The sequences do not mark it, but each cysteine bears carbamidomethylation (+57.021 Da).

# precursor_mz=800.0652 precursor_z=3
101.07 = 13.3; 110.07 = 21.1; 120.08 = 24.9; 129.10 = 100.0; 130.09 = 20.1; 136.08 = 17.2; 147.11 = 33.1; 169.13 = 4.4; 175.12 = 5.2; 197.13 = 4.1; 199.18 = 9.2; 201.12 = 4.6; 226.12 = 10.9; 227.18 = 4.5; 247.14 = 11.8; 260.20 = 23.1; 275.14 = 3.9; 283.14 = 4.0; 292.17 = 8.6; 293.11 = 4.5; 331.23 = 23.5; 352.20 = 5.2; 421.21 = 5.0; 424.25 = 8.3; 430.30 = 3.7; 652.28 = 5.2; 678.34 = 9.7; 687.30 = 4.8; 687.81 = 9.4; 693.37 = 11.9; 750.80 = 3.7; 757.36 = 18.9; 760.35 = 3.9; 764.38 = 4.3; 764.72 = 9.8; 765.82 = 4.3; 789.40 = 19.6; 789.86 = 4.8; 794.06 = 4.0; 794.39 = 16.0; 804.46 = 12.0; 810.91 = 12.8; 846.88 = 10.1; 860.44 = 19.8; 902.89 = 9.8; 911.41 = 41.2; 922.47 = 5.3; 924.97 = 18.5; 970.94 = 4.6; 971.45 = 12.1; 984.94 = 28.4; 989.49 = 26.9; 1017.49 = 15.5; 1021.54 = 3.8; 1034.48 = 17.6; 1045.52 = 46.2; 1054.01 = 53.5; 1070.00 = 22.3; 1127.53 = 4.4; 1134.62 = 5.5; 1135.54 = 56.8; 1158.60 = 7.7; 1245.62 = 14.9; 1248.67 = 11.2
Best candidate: KYEEEVVCRANAENEFVALK, 99%
Intensity explained: 67%
Protein match: Keratin, type II cuticular Hb4 (KRT84, Q9NSB2)
Organism: Homo sapiens
Order not fixed by the main ion series: V7-E13
Ion assignments:
y1 +K 147.11
y2 +L 260.20
y3 +A 331.23
y4 +V 430.30
y14++ 810.91
y15++ +V 860.44
y16++ +E 924.97
y17++ +E 989.49
y18++ +E 1054.01
y19++ +Y 1135.54
y19+++ 757.36
b2 +KY 292.17
b3 +E 421.21
b13++ 789.86
b14++ +N 846.88
b15++ +E 911.41
b16++ +F 984.94
b17++ +V 1034.48
b18++ +A 1070.00
y1-H2O 129.10
y1-NH3 130.09
b2-NH3 275.14
b6-H2O 760.35
b15-NH3++ 902.89
parent-H2O+++ 794.06
parent-NH3+++ 794.39
internal-FV 247.14
internal-YE 293.11
F immonium 120.08
Y immonium 136.08

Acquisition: Taxon: Homo sapiens. Sample details: material: stimulated saliva; extract: LysC and trypsin digest; method: nano-LC C18 reversed phase, Q Exactive HF, top12 DDA HCD. The peptides result from digestion with trypsin. Fragmentation method: HCD.